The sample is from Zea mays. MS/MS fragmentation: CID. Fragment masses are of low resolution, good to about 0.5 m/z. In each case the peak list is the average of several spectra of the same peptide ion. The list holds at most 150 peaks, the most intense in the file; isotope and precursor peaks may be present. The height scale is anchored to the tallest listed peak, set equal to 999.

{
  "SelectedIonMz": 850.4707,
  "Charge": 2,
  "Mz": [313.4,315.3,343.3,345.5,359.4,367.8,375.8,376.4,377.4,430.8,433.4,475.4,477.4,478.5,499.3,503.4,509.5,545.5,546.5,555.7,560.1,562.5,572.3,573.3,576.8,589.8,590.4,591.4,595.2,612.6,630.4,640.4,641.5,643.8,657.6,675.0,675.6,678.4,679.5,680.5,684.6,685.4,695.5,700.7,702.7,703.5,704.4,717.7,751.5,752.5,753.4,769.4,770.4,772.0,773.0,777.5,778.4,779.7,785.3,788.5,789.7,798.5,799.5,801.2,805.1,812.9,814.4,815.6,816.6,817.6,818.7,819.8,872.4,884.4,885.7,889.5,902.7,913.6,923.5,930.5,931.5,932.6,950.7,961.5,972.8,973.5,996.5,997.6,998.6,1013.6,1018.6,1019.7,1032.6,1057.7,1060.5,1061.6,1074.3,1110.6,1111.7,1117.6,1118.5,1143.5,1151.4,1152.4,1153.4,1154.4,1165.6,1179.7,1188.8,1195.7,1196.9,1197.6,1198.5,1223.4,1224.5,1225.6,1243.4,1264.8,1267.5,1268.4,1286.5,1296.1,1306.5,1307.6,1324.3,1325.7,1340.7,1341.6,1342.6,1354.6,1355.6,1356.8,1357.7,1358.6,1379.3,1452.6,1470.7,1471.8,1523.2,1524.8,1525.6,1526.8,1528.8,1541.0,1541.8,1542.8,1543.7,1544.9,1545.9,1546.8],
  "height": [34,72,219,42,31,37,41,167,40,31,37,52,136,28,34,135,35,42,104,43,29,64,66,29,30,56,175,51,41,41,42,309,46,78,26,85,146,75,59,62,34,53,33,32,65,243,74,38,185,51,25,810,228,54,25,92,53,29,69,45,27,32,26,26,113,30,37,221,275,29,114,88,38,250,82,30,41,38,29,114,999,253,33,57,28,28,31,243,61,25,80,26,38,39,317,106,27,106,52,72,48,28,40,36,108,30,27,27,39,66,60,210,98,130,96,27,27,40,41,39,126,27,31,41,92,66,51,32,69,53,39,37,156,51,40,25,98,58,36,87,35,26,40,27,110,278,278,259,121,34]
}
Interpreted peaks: 931.5 (b6); 769.4 (y4); 1060.5 (b7); 640.4 (y3); 816.6 (b5); 932.6 (b6 isotope); 884.4 (y5); 703.5 (b4); 997.6 (y6); 770.4 (y4 isotope); 343.3 (b1); 1197.6 (y8); 751.5 (y4-H2O); 590.4 (b3); 376.4 (y1); 1357.7 (y9); 477.4 (y2); 503.4 (b2); 1110.6 (y7); 1061.6 (b7 isotope); 1198.5 (y8 isotope); 704.4 (b4 isotope); 315.3 (a1); 572.3 (b3-H2O); 998.6 (y6 isotope); 685.4 (b4-H2O); 475.4 (a2); 1111.7 (y7 isotope); 1358.6 (y9 isotope); 1340.7 (y9-NH3); 591.4 (b3 isotope); 641.5 (y3 isotope); 377.4 (y1 isotope); 913.6 (b6-H2O); 798.5 (b5-H2O); 1341.6 (y9-NH3 isotope); 817.6 (b5 isotope); 573.3 (b3-H2O isotope); 478.5 (y2 isotope); 1179.7 (y8-H2O)
Proposed peptides:
#1 (+229.16)-LC(+57.02)SLLDEYTK(+229.16) (confidence 99%)
Calculated mass: 1698.9268 Da
Matched intensity: 50%
Cleavages seen: 9 of 9
Protein: Large ribosomal subunit protein uL10 (RP-P0, O24573)